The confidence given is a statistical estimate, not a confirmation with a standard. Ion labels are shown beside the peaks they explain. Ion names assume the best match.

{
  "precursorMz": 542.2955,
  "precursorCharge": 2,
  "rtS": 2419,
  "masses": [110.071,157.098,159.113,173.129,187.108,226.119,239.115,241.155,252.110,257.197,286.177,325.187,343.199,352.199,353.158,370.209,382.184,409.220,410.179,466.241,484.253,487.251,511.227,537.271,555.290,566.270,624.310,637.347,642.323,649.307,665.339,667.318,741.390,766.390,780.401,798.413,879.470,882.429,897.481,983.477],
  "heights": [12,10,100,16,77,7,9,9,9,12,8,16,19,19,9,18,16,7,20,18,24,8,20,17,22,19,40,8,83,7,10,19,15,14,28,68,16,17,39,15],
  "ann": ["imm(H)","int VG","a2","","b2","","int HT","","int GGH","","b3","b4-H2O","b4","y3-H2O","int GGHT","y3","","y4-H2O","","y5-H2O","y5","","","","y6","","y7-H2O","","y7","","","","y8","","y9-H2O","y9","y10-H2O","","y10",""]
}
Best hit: SVVGVSAGGHTL (0.99)
Monoisotopic mass: 1082.5720 Da
Precursor error: +4.1 ppm
Protein's organism: Homo sapiens
Order taken from the database: S1-V2, H10-L12

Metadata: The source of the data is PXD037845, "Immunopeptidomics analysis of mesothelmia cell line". The material is from Homo sapiens. Was there a digestion step? No, the peptides were measured without protease treatment. Acquisition instrument: Orbitrap Fusion.